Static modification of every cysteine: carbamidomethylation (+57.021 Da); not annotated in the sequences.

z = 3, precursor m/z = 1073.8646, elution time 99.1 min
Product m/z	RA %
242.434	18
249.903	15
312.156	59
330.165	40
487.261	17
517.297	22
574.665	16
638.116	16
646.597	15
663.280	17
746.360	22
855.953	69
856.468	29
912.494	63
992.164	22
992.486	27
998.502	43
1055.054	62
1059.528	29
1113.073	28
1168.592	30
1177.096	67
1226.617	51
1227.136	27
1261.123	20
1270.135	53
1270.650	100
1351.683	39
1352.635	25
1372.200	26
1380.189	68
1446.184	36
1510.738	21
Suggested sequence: LSEMGYSVEDLGDIPINRENIKNDQELK
Confidence in the match: 0.90
Also possible: none close
Mods: none; Formula: C137H223N37O50S; Calculated mass: 3218.5765 Da; Explained intensity: 63%; From protein: Arginase (BATR1942_18215, A0ABM5M2T5); Protein positions: 37-64; Protein's organism: Bacillus atrophaeus
Fragment assignments: b3-18 312.156; b3 330.165; y4 517.297; b6-18 663.280; y6 746.360; y14(2+) 855.953; y7-18 856.468; y15(2+) 912.494; y17(2+) 998.502; y18(2+) 1055.054; y20-17(2+) 1168.592; y20(2+) 1177.096; y21(2+) 1226.617; y22-18(2+) 1261.123; y22(2+) 1270.135; y23(2+) 1351.683; y24(2+) 1380.189

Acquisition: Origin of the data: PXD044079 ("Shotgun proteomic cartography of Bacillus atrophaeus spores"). The biological material was derived from Bacillus atrophaeus ATCC 9372. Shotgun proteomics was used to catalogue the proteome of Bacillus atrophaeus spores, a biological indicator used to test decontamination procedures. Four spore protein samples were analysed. Recorded for this sample: strain: ATCC 9372; material: spores; extract: SDS-PAGE single band, trypsin digest. Digestion: trypsin. For these measurements the instrument was Q Exactive HF.